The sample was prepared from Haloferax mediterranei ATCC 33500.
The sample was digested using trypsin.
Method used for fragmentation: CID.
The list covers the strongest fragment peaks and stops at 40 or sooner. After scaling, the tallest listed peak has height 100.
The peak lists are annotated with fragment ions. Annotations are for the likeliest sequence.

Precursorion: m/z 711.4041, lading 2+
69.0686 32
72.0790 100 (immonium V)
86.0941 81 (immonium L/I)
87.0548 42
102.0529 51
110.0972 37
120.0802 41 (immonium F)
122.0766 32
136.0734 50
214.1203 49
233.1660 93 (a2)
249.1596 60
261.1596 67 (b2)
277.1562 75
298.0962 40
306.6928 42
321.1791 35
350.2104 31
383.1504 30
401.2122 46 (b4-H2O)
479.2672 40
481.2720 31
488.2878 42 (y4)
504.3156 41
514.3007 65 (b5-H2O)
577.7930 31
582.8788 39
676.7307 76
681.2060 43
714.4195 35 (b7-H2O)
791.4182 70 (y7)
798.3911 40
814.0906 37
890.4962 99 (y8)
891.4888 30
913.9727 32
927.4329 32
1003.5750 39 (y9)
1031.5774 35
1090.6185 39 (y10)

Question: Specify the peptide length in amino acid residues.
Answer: 13 residues long.

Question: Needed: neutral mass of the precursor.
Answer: Taking the proton mass 1.00728 off the m/z and then multiplying by 2 gives 1420.794 Da.

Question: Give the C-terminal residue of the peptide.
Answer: R = arginine.

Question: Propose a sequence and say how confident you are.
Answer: {"FLASLVTTTVDVR": "very strong"}

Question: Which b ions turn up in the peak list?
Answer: b2.

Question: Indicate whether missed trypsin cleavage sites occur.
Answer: No, none.

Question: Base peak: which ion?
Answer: What appears at m/z 72.0790 is immonium V, namely the immonium ion of valine.